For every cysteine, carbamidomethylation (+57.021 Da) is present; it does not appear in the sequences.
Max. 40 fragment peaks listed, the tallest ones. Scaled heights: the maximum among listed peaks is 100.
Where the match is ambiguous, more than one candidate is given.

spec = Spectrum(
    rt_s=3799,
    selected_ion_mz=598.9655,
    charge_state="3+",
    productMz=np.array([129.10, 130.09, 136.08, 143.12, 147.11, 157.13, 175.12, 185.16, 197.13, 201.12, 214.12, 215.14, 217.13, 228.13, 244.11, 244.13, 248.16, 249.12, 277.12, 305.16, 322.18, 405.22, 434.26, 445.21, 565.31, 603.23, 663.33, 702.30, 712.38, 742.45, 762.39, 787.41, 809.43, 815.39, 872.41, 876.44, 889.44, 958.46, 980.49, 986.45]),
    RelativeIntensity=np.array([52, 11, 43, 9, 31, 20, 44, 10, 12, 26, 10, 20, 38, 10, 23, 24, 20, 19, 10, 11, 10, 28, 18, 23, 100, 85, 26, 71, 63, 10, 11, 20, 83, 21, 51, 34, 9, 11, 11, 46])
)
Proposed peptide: DRESDVLGNPFGSVFR [99%]
Mods: none
Formula: C78H119N23O26
Calculated mass: 1793.8697 Da
Mass error: +2.8 ppm
Measured neutral mass: 1793.875 Da
Order taken from the database: D1-D5, G12-V14
Fragment ions:
175.12 → y(1)
322.18 → y(2)
565.31 → y(5)
712.38 → y(6)
809.43 → y(7)
405.22 → y(7)^2
980.49 → y(9)
603.23 → b(5)
702.30 → b(6)
815.39 → b(7)
872.41 → b(8)
986.45 → b(9)
305.16 → y(2)-NH3
958.46 → a(9)
244.13 → GSV internal
Likely co-fragmented peptide: TGTLLFTAINVNDSVTK/3 at m/z 598.66, with y(1) 147.11, y(2) 248.16, y(4) 434.26, y(6) 663.33, y(7) 762.39, y(8) 876.44

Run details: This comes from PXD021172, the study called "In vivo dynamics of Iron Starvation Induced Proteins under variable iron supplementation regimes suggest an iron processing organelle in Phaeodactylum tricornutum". Sample origin: Phaeodactylum tricornutum. Sample conditions: material: cells. Digestion: trypsin. The mass spectrometer used for acquisition was Q Exactive Plus.